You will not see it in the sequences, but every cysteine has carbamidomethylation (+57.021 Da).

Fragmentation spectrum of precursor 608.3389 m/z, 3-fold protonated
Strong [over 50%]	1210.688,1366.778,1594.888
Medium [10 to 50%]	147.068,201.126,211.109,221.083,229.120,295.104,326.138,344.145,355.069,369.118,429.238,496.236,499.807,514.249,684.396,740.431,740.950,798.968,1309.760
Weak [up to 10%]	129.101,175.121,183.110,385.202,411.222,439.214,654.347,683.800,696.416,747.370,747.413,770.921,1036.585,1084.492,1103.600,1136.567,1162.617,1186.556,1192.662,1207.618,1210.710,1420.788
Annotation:
- y1 +R, 175.121
- y9^2, 499.807
- y11 +PD, 1210.688
- y12 +V, 1309.760
- y13 +G, 1366.778
- y14^2 +I, 740.431
- y15 +D, 1594.888
- b2 +EV, 229.120
- b3 +D, 344.145
- b5 +IG, 514.249
- y11-H2O, 1192.662
- b2-H2O, 211.109
- b3-H2O, 326.138
- b4-H2O, 439.214
- b5-H2O, 496.236
- a2, 201.126
Top hit: EVDIGVPDAAGRLEILR
Probability: 90%
Modified residues: none
Formula: C79H135N23O26
Calculated monoisotopic mass: 1821.9949 Da
Mass error: +0.0 ppm
Cleavages seen: 7 of 16
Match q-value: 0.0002
Order taken from the database: E1-V2, P7-D8, A9-L16

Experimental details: Sample conditions: organism: Schwanniomyces etchellsii; strain: CECT 11406; material: yeast cells. The proteins were cleaved with trypsin. Run on TripleTOF 6600+.